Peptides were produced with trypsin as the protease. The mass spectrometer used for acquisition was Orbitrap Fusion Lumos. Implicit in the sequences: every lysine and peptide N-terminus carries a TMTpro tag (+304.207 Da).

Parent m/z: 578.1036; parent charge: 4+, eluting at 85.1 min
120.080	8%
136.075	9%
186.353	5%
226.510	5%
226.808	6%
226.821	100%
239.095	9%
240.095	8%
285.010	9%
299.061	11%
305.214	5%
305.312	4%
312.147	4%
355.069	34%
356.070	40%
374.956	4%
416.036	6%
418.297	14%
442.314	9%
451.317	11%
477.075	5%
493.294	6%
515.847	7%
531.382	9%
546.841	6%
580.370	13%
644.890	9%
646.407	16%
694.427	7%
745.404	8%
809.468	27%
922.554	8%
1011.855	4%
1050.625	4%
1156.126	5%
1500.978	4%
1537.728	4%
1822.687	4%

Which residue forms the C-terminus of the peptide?
It is lysine (K).

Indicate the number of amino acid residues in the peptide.
It has 11 residues.

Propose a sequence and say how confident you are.
LIN[Deamidated]YLVEEFKK 0.99

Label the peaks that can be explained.
120.08: immonium F
136.08: immonium Y
305.21: whole tag
418.30: b_1
442.31: y_2²⁺
451.32: y_1
515.85: y_3²⁺
531.38: b_2
580.37: y_4²⁺
644.89: y_5²⁺
646.41: b_3
694.43: y_6²⁺
809.47: b_4
922.55: b_5

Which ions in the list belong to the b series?
b1, b2, b3, b4 and b5.

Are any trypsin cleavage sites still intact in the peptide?
1: after K10.

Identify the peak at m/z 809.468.
m/z 809.468: b_4, the first 4 residues (LINY), charge 1+.